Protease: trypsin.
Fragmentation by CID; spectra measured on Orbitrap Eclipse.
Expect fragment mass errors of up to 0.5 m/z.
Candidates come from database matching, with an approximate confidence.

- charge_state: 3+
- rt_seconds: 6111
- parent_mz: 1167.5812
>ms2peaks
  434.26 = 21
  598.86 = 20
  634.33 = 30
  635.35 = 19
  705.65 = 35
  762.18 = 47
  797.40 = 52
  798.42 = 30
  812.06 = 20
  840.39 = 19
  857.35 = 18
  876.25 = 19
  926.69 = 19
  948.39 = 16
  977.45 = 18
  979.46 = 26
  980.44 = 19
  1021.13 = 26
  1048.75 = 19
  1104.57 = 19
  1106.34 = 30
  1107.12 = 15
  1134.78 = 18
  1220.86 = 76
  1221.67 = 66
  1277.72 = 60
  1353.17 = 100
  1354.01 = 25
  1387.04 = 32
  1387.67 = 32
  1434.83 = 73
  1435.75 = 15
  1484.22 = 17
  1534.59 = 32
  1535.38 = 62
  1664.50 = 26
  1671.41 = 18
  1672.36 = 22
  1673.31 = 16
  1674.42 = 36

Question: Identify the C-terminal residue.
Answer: Arginine, R.

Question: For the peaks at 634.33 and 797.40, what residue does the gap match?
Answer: The peaks are 163.07 apart, matching tyrosine (Y) with residue mass 163.06.

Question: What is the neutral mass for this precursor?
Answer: M = (m/z − 1.00728) × 3 = 3499.722 Da.

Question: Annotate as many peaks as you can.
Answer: 434.26 b1, 634.33 b3, 705.65 y9^2, 762.18 y10^2, 797.40 b4, 798.42 b4 isotope, 876.25 y12^2 or b12^2, 926.69 y13^2, 948.39 b5, 977.45 y8, 1048.75 y15^2, 1106.34 y16^2, 1220.86 y18^2, 1387.67 b9-18, 1534.59 y23^2

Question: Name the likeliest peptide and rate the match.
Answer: [TMTpro]-ETVYC[Trioxidation]LNDDDETEVLK[TMTpro]EDIIQGFR 0.90

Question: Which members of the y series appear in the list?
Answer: y8, y9, y10, y13, y15, y16, y18 and y23.